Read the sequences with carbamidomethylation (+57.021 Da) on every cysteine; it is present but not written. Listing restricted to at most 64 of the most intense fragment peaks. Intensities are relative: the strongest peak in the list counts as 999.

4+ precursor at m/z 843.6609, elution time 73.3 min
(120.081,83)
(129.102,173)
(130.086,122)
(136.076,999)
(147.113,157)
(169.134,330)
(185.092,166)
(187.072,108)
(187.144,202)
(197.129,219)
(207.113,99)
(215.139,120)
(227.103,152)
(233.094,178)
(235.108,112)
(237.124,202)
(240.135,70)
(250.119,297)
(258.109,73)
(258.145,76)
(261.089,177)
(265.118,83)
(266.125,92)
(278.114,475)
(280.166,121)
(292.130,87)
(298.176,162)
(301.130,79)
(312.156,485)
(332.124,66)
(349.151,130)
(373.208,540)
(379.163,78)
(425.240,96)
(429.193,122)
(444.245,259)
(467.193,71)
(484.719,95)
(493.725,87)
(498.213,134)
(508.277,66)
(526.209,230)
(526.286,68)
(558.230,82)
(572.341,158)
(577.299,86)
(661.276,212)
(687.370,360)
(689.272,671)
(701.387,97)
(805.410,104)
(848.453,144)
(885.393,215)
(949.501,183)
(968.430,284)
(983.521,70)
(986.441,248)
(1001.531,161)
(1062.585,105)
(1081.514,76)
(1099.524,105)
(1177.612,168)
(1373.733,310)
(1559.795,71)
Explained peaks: y1 +K at 147.113, y3 +PE at 373.208, y4 +A at 444.245, y5 +K at 572.341, y6 +E at 701.387, y7 +F at 848.453, y8 +T at 949.501, y9 +L at 1062.585, y10 +D at 1177.612, y12 +PV at 1373.733, y12 2+ at 687.370, y14 +GE at 1559.795, b2 +ME at 261.089, b5 +GAH at 526.209, b6 +Y at 689.272, b8 +PV at 885.393, b9 +T at 986.441, b9 2+ at 493.725, b10 +I at 1099.524, y1-H2O at 129.102, y1-NH3 at 130.086, y2-H2O at 258.145, b9-H2O at 968.430, b9-H2O 2+ at 484.719, b10-H2O at 1081.514, a2 at 233.094, a5 at 498.213, a6 at 661.276, int PV-CO at 169.134, int EG at 187.072, int TI-CO at 187.144, int PV at 197.129, int YA-CO at 207.113, int TI at 215.139, int EP at 227.103, int YA at 235.108, int TY-CO at 237.124, int YN-CO at 250.119, int EGA at 258.109, int TY at 265.118, int GAH at 266.125, int YN at 278.114, int PVT-H2O at 280.166, int YAG at 292.130, int PVT at 298.176, int HY at 301.130, int PVD at 312.156, int NYA at 349.151, int TYN at 379.163, int PVDL at 425.240, int PVDLT at 526.286, immonium F at 120.081, immonium Y at 136.076
Possible peptides:
  MEGAHYPVTITTYNYAGEPVDLTFEKAPEK (prob. 99%)
Mods: none | Chemical formula: C153H227N35O49S | Bonds covered: 17 of 29 | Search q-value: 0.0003 | Protein: Iron compound ABC transporter, periplasmic iron compound-binding protein, putative (TDE_0758, Q73PN9) | Location: 38-67 | Precursor neutral mass: 3370.614 Da | Residues the ladder does not order: M1-E2, G3-H5, P7-V8, T11-A16, G17-E18, P19-V20, P28-E29

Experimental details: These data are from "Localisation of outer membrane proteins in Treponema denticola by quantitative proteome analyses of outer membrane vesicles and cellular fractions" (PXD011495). Sample source (organism): Treponema denticola ATCC 35405. Conditions of this sample: strain: ATCC 35405. Digest: trypsin. Instrument: Q Exactive, HCD.